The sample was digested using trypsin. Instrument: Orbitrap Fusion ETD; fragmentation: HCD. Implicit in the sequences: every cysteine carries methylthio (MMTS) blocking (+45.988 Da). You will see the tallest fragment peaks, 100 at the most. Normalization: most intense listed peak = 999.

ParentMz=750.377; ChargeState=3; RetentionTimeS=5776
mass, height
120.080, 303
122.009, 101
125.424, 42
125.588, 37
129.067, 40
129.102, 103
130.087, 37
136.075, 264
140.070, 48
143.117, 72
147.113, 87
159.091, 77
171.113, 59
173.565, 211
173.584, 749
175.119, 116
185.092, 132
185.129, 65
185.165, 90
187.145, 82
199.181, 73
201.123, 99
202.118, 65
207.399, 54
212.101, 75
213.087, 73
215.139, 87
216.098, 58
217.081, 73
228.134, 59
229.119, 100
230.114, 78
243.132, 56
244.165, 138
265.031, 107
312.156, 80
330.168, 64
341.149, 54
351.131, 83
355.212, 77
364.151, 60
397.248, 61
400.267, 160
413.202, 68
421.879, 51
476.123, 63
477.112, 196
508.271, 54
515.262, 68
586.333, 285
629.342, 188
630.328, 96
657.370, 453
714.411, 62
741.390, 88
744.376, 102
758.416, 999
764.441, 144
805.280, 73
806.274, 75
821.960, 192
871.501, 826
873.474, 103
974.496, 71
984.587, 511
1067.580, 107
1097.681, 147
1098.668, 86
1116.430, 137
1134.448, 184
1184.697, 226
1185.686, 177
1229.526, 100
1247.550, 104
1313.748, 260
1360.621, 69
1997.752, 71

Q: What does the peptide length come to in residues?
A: 20 residues.

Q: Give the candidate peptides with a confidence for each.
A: QTCDLDTLESLLLTAADRPK (confidence 99%)

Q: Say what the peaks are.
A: [(758.42, "y7"), (871.50, "y8"), (984.59, "y9"), (657.37, "y6"), (586.33, "y5"), (1313.75, "y12"), (1184.70, "y11"), (477.11, "b4-NH3"), (821.96, "y15^2"), (1134.45, "b10-H2O"), (400.27, "y3"), (1097.68, "y10"), (764.44, "y14^2"), (244.17, "y2"), (265.03, "internal CD"), (129.10, "y1-H2O"), (744.38, "precursor-H2O^3"), (229.12, "internal DL"), (201.12, "internal SL"), (741.39, "y7-NH3"), (215.14, "internal TL"), (147.11, "y1"), (187.15, "internal TL-CO"), (312.16, "internal LDT-H2O"), (230.11, "b2"), (212.10, "b2-H2O"), (806.27, "b7-NH3"), (805.28, "b7-H2O"), (217.08, "internal DT"), (213.09, "b2-NH3"), (1360.62, "b12-H2O"), (202.12, "a2"), (330.17, "internal LDT"), (476.12, "b4-H2O"), (130.09, "y1-NH3")]